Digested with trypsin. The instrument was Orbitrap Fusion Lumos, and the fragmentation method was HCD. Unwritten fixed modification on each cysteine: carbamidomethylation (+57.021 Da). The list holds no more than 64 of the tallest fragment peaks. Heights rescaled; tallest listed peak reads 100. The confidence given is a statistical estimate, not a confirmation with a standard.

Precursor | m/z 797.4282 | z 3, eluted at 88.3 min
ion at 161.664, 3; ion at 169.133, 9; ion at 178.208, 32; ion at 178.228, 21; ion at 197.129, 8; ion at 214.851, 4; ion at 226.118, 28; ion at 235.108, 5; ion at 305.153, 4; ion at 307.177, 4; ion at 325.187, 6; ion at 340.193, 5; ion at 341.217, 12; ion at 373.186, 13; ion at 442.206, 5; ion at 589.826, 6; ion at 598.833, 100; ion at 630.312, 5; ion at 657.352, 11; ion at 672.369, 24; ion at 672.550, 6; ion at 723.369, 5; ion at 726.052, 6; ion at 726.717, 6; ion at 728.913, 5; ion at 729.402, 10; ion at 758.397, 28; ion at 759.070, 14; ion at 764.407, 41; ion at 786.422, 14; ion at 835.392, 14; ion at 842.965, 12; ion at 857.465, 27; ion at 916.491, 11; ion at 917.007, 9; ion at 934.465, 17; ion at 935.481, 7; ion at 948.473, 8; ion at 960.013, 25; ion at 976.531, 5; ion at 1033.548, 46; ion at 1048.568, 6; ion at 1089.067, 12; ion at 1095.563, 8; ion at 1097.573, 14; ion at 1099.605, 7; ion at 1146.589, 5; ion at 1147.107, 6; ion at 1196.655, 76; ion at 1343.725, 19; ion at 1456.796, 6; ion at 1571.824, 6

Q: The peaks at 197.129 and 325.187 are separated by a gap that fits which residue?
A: Measured gap 128.058 versus residue mass 128.059: a match to glutamine (Q).

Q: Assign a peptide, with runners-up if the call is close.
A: VPQFSFLDIFPK[+114.0429]VTCRPPK
Estimated confidence: confident, 99%
Competing matches: none

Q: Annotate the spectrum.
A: 169.133 = a(2), 197.129 = b(2), 226.118 = PQ internal, 235.108 = FS internal, 307.177 = b(3)-H2O, 325.187 = b(3), 341.217 = y(3), 373.186 = PQF internal, 589.826 = y(9)-H2O++, 598.833 = y(9)++, 657.352 = y(5), 672.369 = y(10)++, 728.913 = y(11)++, 758.397 = y(6), 764.407 = y(18)+++, 786.422 = y(12)++, 842.965 = y(13)++, 857.465 = y(7), 916.491 = y(14)++, 934.465 = b(8), 960.013 = y(15)++, 1033.548 = y(16)++, 1089.067 = y(17)-NH3++, 1097.573 = y(17)++, 1099.605 = y(8), 1196.655 = y(9), 1343.725 = y(10), 1456.796 = y(11), 1571.824 = y(12)